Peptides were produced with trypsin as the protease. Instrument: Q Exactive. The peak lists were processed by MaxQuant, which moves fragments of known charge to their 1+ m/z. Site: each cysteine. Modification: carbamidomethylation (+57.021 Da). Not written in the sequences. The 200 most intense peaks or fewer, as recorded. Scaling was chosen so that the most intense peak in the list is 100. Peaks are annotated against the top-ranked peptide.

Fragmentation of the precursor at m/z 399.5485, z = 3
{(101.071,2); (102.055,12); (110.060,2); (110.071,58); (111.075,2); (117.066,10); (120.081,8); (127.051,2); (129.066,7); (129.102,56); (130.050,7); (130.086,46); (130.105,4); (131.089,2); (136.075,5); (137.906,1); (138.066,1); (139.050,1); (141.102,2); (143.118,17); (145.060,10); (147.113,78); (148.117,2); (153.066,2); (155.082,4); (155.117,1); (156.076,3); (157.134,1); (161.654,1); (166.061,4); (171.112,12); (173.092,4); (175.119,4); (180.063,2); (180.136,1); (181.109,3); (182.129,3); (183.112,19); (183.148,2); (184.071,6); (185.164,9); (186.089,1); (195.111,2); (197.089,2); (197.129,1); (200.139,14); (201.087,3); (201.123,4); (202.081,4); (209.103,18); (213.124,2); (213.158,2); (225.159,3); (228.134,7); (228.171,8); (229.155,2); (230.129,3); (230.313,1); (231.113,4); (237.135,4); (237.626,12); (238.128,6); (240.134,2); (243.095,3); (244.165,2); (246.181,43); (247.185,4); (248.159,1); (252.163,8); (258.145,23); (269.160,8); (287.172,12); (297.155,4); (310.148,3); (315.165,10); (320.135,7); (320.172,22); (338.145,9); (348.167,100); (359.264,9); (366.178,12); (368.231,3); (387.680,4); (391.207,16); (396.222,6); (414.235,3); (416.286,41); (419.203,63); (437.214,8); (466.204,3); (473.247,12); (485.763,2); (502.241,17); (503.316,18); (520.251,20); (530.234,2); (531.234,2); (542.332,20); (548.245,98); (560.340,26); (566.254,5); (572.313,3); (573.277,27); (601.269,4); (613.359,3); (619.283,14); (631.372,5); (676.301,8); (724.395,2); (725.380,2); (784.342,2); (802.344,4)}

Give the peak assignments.
y1 +K (147.113) | y2 +V (246.181) | y3 +L (359.264) | y3(2+) (180.136) | y4 +G (416.286) | y5 +S (503.316) | y5(2+) (252.163) | y6 +G (560.340) | y7 +A (631.372) | b3 +EVH (366.178) | b4 +A (437.214) | b5 +E (566.254) | y1-H2O (129.102) | y1-NH3 (130.086) | y2-H2O (228.171) | y2-NH3 (229.155) | y6-H2O (542.332) | y7-H2O (613.359) | b3-H2O (348.167) | b4-H2O (419.203) | b5-H2O (548.245) | b6-H2O (619.283) | b6-H2O(2+) (310.148) | b7-H2O (676.301) | a1 (102.055) | a2 (201.123) | internal AG-CO (101.071) | internal GS-CO (117.066) | internal GS-H2O (127.051) | internal AG (129.066) | internal GL-CO (143.118) | internal GS (145.060) | internal GL (171.112) | internal AE-CO (173.092) | internal HA-CO (181.109) | internal GSG-H2O (184.071) | internal LV-CO (185.164) | internal AE (201.087) | internal GSG (202.081) | internal HA (209.103) | internal LV (213.158) | internal VH (237.135) | internal SGL-H2O (240.134) | internal SGL (258.145) | internal GSGL (315.165) | internal HAE-H2O (320.135) | internal HAE (338.145) | imm(H) (110.071) | imm(H) M+1 (111.075) | y1-H2O M+1 (130.105) | y1-NH3 M+1 (131.089) | y1 M+1 (148.117) | y2 M+1 (247.185)

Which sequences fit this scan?
EVHAEAGSGLVK (almost certain)

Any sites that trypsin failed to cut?
No site was missed.

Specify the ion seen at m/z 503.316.
mz=503.316; ion=y5; description=the last 5 residues (SGLVK), charge 1+

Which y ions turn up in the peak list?
y1, y2, y3, y4, y5, y6 and y7.

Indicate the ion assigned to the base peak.
What appears at m/z 348.167 is b3-H2O, namely the first 3 residues (EVH), charge 1+ after loss of water.